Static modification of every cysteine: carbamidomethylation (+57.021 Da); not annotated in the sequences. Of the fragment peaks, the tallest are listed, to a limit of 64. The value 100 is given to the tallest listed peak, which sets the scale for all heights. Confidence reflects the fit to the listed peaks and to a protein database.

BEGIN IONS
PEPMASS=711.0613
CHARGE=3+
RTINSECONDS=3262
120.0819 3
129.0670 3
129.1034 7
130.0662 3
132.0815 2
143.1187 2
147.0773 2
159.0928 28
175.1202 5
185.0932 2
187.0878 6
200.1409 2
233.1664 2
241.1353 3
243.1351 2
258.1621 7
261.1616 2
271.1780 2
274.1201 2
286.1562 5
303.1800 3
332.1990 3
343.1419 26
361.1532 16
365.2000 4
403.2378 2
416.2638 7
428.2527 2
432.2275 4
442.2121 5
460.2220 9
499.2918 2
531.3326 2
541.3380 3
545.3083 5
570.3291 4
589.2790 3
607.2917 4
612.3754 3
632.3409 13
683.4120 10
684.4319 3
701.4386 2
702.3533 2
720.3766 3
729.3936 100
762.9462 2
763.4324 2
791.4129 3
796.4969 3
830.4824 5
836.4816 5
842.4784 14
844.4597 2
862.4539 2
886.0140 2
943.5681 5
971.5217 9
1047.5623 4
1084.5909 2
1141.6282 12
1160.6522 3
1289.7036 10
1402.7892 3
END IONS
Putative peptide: SSWVFIAAKGLELPSEIQR [99%]
Modified residues: none
Chemical formula: C98H155N25O28
Theoretical neutral mass: 2130.1473 Da
Share of listed intensity explained: 80%
Taxon: Homo sapiens
Precursor neutral mass: 2130.162 Da
Peak assignments:
imm F	120.0819
a(2)	147.0773
imm W	159.0928
y(1)	175.1202
internal PS	185.0932
internal AK	200.1409
internal FI-CO	233.1664
internal LE	243.1351
internal FI	261.1616
internal AAK	271.1780
internal SW	274.1201
y(2)-NH3	286.1562
y(2)	303.1800
internal FIA	332.1990
b(3)-H2O	343.1419
b(3)	361.1532
y(6)^2	365.2000
internal FIAA	403.2378
y(3)	416.2638
internal KGLE	428.2527
a(4)	432.2275
b(4)-H2O	442.2121
b(4)	460.2220
y(4)	545.3083
b(5)-H2O	589.2790
b(5)	607.2917
y(5)	632.3409
b(6)	720.3766
y(6)	729.3936
y(14)^2	762.9462
b(7)	791.4129
y(15)^2	836.4816
y(7)	842.4784
b(8)	862.4539
y(16)^2	886.0140
y(8)	971.5217
b(10)	1047.5623
y(10)	1141.6282
b(11)	1160.6522
b(12)	1289.7036
b(13)	1402.7892

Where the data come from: Organism(s): Homo sapiens. Enzymatic digestion was performed using trypsin. Ions fragmented via HCD.